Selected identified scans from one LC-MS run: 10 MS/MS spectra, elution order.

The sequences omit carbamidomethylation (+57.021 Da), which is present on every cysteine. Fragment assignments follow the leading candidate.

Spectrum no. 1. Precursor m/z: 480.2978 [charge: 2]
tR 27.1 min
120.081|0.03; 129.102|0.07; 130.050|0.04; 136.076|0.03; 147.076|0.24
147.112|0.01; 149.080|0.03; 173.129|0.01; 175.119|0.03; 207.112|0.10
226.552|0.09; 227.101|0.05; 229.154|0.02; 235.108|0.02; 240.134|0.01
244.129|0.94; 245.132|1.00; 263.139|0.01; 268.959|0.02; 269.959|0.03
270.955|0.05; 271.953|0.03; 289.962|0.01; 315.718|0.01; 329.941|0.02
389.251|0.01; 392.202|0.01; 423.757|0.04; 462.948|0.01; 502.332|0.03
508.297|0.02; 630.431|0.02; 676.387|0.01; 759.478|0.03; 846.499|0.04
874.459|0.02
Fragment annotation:
  175.119 y(1)
  389.251 y(3)
  502.332 y(4)
  630.431 y(5)
  315.718 y(5)²⁺
  759.478 y(6)
  846.499 y(7)
  423.757 y(7)²⁺
  173.129 a(2)
Assignment: ISEKLTIR (strong, 90%)
Mods: none
Molecular formula: C42H78N12O13
Neutral mass: 958.581 Da
Residues the ladder does not order: T6-I7

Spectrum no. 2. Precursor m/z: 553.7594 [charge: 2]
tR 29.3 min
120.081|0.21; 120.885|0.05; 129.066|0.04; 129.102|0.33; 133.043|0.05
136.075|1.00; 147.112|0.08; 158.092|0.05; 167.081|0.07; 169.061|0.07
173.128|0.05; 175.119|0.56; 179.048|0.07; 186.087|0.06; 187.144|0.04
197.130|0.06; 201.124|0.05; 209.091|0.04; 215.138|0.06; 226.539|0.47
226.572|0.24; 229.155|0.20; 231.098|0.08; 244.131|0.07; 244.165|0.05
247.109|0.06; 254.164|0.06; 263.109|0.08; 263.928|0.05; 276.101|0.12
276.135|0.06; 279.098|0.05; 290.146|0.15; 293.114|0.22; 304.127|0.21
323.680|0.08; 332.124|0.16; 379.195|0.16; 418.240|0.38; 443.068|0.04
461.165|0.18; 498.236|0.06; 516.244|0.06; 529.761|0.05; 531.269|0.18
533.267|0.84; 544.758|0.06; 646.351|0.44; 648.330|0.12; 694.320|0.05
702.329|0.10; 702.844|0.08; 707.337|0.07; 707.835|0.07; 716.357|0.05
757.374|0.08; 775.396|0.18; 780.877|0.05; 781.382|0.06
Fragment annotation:
  175.119 y(1)
  290.146 y(2)
  418.240 y(3)
  533.267 y(4)
  646.351 y(5)
  323.680 y(5)²⁺
  775.396 y(6)
  169.061 b(2)
  332.124 b(3)
  461.165 b(4)
  158.092 y(1)-NH3
  516.244 y(4)-NH3
  379.195 y(6)-H2O²⁺
  304.127 a(3)
  544.758 precursor-H2O²⁺
  244.131 internal DK
  293.114 internal YE
  136.075 imm Y
Assignment: [Gln->pyro-Glu]-QGYEIDKDR (very strong, 99%)
Mods: cyclisation to pyroglutamate on the N-terminus
Molecular formula: C47H71N13O18
Neutral mass: 1105.504 Da
Residues the ladder does not order: Q1-G2

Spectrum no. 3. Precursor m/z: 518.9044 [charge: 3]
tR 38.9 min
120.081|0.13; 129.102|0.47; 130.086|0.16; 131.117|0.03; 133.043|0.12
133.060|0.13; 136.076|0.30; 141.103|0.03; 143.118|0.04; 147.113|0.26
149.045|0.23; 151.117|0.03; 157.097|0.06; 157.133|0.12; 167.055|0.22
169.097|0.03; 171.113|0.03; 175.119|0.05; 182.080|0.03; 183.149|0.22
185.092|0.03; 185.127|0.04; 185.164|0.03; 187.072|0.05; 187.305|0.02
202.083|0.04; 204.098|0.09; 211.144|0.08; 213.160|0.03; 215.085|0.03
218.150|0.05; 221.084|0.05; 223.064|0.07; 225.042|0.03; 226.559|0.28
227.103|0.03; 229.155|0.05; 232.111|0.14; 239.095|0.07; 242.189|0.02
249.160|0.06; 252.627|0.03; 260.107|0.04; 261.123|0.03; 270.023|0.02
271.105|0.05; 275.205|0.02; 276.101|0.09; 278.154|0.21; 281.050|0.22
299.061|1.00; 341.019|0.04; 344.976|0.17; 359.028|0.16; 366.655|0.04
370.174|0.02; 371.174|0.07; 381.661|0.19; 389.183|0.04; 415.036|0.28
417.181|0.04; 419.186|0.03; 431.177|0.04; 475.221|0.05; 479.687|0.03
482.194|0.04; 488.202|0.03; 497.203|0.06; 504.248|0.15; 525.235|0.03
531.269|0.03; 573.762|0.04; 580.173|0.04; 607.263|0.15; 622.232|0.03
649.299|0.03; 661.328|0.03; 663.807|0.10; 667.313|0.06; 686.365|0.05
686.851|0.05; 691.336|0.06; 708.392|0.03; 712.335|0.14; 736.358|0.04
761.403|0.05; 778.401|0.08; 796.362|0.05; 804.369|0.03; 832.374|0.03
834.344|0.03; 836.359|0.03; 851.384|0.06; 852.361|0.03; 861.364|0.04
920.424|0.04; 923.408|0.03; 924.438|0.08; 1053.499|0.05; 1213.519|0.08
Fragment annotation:
  147.113 y(1)
  278.154 y(2)
  204.098 y(3)²⁺
  504.248 y(4)
  252.627 y(4)²⁺
  667.313 y(5)
  796.362 y(6)
  924.438 y(7)
  1053.499 y(8)
  1213.519 y(9)
  607.263 y(9)²⁺
  663.807 y(10)²⁺
  712.335 y(11)²⁺
  475.221 y(11)³⁺
  129.102 y(1)-H2O
  130.086 y(1)-NH3
  261.123 y(2)-NH3
  389.183 y(3)-H2O
  649.299 y(5)-H2O
  371.174 b(6)-H2O²⁺
  133.043 imm C(cam)
  136.076 imm Y
Assignment: MPICEKEYPEMK (very strong, 99%)
Mods: only the fixed ones
Molecular formula: C67H107N15O21S3
Neutral mass: 1553.691 Da
Residues the ladder does not order: none

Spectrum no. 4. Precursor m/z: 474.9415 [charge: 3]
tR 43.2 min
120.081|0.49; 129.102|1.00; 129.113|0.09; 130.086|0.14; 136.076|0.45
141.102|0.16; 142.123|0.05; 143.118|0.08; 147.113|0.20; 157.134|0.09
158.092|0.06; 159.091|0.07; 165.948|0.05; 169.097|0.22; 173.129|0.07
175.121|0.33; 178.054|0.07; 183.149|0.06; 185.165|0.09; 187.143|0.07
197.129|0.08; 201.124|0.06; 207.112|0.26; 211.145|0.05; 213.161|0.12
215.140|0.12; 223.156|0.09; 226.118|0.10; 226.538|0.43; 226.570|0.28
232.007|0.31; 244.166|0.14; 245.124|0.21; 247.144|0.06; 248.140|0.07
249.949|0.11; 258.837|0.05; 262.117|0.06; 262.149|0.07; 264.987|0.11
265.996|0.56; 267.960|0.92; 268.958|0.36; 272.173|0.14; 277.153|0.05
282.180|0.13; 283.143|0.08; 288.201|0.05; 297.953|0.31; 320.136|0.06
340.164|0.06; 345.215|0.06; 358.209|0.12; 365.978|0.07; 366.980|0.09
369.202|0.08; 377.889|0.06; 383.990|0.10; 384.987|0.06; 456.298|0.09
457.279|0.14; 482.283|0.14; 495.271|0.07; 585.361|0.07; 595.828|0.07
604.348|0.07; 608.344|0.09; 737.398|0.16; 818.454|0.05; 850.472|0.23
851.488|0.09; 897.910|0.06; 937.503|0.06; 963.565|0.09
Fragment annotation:
  147.113 y(1)
  244.166 y(2)
  358.209 y(4)
  495.271 y(5)
  248.140 y(5)²⁺
  608.344 y(6)
  737.398 y(7)
  369.202 y(7)²⁺
  850.472 y(8)
  963.565 y(9)
  482.283 y(9)²⁺
  377.889 y(11)³⁺
  129.102 y(1)-H2O
  130.086 y(1)-NH3
  136.076 imm Y
Assignment: KYPAILEIHGGPK (very strong, 99%)
Mods: none
Molecular formula: C67H107N17O17
Neutral mass: 1421.803 Da
Residues the ladder does not order: K1-Y2, P3-A4

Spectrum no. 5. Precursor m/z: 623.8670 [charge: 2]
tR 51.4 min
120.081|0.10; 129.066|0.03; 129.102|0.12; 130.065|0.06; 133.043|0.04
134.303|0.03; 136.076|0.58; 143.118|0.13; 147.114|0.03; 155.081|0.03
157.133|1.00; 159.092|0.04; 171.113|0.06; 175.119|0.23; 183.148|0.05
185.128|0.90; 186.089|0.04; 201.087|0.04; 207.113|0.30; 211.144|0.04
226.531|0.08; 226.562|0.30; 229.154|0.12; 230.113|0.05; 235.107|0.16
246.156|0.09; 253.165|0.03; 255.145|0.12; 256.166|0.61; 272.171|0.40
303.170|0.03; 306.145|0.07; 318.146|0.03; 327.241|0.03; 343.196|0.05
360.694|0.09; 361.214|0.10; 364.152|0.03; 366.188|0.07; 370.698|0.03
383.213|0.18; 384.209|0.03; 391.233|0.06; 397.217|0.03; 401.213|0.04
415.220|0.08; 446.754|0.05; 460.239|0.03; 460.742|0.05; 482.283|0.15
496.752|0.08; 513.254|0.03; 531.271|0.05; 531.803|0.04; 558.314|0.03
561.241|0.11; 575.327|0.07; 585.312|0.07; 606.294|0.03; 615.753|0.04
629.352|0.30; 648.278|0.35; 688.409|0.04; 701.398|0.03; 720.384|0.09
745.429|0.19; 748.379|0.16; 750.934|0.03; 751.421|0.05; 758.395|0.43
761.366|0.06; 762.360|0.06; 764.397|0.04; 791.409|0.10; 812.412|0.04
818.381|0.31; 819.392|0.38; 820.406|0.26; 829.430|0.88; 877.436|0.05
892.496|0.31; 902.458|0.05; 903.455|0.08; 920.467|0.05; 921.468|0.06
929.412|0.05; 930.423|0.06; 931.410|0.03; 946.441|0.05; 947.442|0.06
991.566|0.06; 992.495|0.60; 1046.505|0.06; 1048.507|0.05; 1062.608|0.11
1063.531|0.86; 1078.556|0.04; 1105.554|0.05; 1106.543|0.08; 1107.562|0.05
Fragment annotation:
  147.114 y(1)
  575.327 y(5)
  688.409 y(6)
  745.429 y(7)
  892.496 y(8)
  446.754 y(8)²⁺
  991.566 y(9)
  1062.608 y(10)
  531.803 y(10)²⁺
  185.128 b(2)
  256.166 b(3)
  129.102 y(1)-H2O
  157.133 a(2)
  120.081 imm F
Assignment: AIAVFGLGNTRK (very strong, 99%)
Mods: none
Molecular formula: C56H95N17O15
Neutral mass: 1245.719 Da
Residues the ladder does not order: A1-I2, G8-R11

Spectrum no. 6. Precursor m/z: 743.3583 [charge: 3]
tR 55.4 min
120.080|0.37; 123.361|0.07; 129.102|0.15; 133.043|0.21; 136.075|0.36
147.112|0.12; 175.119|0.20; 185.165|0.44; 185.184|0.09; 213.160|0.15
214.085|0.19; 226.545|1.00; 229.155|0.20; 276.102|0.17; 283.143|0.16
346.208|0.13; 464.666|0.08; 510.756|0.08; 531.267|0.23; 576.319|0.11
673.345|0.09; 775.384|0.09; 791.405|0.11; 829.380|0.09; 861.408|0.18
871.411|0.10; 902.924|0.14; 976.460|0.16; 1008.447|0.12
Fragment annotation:
  147.112 y(1)
  346.208 y(4)
  576.319 y(6)
  775.384 y(15)²⁺
  861.408 y(17)²⁺
  1008.447 y(19)²⁺
  213.160 b(2)
  129.102 y(1)-H2O
  976.460 y(19)-CH4SO²⁺
  185.165 a(2)
  120.080 imm F
Assignment: LVFM[Oxidation]GDGRNNM[Oxidation]ANSLMVGAAK (strong, 85%); something unlisted (very weak, 15%)
Mods: oxidation on M4 and oxidation on M11
Molecular formula: C92H154N28O30S3
Neutral mass: 2227.053 Da
Residues the ladder does not order: L1-V2, F3-M4, G5-D6, G7-L15, M16-V17, G18-A20

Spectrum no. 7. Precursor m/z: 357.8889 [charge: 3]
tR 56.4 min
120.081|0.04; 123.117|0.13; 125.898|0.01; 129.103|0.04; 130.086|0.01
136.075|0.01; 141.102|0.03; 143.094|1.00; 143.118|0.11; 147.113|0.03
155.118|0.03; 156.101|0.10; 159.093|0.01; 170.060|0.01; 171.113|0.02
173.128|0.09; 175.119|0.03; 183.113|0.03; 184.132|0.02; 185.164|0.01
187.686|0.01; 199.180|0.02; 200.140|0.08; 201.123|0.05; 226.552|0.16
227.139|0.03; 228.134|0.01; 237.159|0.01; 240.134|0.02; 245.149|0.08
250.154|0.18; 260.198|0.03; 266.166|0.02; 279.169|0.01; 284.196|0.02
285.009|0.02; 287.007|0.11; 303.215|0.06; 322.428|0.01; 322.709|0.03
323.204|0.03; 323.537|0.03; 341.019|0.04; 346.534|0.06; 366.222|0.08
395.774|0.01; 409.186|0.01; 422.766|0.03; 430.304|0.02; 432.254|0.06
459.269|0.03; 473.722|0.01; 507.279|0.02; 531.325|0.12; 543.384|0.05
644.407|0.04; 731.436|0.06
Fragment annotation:
  175.119 y(1)
  303.215 y(2)
  432.254 y(3)
  531.325 y(4)
  266.166 y(4)²⁺
  644.407 y(5)
  322.709 y(5)²⁺
  731.436 y(6)
  366.222 y(6)²⁺
  422.766 y(7)²⁺
  228.134 b(2)
  200.140 a(2)
Assignment: NLLSIVEKR (very strong, 99%)
Mods: none
Molecular formula: C47H86N14O14
Neutral mass: 1070.645 Da
Residues the ladder does not order: N1-L2

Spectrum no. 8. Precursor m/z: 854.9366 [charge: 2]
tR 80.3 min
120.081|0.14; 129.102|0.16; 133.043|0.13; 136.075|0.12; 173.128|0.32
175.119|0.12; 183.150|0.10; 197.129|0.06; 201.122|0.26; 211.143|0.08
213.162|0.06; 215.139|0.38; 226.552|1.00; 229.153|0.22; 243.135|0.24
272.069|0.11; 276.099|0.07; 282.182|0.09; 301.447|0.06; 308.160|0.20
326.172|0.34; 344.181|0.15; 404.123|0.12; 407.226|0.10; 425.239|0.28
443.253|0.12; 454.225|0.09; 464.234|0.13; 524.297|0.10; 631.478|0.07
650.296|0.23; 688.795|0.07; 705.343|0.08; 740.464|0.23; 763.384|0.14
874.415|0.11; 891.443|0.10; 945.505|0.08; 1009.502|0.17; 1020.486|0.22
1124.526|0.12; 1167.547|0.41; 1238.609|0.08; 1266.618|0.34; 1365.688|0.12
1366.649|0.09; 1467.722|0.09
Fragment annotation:
  464.234 y(4)
  650.296 y(6)
  763.384 y(7)
  891.443 y(8)
  1020.486 y(9)
  1167.547 y(10)
  1266.618 y(11)
  1365.688 y(12)
  243.135 b(2)
  344.181 b(3)
  443.253 b(4)
  129.102 y(1)-H2O
  874.415 y(8)-NH3
  326.172 b(3)-H2O
  425.239 b(4)-H2O
  215.139 a(2)
  173.128 internal TV-CO
  201.122 internal TV
  120.081 imm F
Assignment: EITVVFEQLGESTEK (very strong, 99%)
Mods: none
Molecular formula: C75H121N17O28
Neutral mass: 1707.859 Da
Residues the ladder does not order: E1-I2, G10-E11, S12-K15

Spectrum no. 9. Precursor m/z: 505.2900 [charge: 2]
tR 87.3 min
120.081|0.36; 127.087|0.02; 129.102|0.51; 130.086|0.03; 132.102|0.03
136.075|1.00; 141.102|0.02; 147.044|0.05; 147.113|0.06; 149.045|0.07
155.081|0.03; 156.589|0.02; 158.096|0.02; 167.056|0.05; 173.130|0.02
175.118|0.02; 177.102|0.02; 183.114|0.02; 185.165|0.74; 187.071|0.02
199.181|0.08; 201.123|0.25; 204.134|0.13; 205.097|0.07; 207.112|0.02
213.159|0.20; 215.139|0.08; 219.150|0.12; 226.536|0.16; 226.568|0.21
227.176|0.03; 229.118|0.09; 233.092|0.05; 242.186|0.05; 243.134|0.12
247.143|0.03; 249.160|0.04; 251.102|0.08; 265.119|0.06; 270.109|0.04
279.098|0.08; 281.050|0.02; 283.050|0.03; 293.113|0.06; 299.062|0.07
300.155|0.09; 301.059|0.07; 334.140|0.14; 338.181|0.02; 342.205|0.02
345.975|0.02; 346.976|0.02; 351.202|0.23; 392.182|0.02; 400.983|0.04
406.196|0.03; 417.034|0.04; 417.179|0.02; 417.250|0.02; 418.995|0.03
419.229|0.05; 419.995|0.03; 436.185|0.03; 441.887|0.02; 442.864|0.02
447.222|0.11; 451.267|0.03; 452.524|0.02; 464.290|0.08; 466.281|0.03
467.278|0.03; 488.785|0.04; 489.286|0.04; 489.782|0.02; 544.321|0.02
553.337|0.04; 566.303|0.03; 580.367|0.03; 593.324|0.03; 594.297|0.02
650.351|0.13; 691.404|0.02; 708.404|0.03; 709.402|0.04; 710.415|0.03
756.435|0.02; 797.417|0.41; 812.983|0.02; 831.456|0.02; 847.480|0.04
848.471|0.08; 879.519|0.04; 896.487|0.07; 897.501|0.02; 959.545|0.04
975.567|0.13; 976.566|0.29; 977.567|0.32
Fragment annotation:
  147.113 y(1)
  204.134 y(2)
  351.202 y(3)
  464.290 y(4)
  593.324 y(5)
  650.351 y(6)
  797.417 y(7)
  896.487 y(8)
  213.159 b(2)
  417.250 b(4)
  129.102 y(1)-H2O
  130.086 y(1)-NH3
  185.165 a(2)
  300.155 internal GEL
  334.140 internal FGE
  447.222 internal FGEL
  120.081 imm F
Assignment: LVFGELFGK (very strong, 99%)
Mods: none
Molecular formula: C50H76N10O12
Neutral mass: 1008.565 Da
Residues the ladder does not order: none

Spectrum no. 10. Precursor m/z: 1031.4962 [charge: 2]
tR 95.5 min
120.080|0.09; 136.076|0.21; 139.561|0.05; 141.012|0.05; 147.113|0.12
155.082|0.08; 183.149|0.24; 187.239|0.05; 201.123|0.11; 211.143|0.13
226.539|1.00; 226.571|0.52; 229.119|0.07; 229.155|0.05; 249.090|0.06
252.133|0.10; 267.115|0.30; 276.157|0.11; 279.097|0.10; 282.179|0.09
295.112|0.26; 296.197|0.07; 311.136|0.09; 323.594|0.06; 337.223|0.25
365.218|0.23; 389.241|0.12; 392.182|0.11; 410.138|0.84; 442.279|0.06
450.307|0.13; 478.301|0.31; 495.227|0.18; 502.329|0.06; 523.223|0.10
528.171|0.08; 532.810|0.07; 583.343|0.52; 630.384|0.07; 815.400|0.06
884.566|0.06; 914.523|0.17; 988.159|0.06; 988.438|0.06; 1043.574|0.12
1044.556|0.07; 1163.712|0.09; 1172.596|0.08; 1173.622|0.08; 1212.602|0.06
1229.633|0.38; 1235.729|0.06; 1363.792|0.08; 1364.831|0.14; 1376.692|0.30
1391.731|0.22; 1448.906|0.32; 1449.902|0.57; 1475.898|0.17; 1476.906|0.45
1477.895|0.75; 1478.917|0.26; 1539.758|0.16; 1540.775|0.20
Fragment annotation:
  147.113 y(1)
  276.157 y(2)
  389.241 y(3)
  502.329 y(4)
  630.384 y(5)
  914.523 y(8)
  1043.574 y(9)
  1172.596 y(10)
  1229.633 y(11)
  1376.692 y(12)
  1539.758 y(13)
  295.112 b(2)
  410.138 b(3)
  523.223 b(4)
  1212.602 y(11)-NH3
  267.115 a(2)
  495.227 a(4)
  392.182 internal YDI
  120.080 imm F
  136.076 imm Y
  1540.775 y(13) M+1
Assignment: MYDIYFGEEGNLQLLEK (very strong, 99%)
Mods: none
Molecular formula: C94H140N20O30S
Neutral mass: 2060.978 Da
Residues the ladder does not order: M1-Y2, G10-L12

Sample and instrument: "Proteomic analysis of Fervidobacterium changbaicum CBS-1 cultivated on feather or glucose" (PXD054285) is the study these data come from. Sample: Fervidobacterium changbaicum. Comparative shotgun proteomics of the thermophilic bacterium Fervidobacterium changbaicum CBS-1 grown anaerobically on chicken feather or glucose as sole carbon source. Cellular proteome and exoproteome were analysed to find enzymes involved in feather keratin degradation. Sample conditions: strain: CBS-1; genome: CP026721. The protease used was trypsin. Measurements were performed with Orbitrap Exploris 480 as the instrument.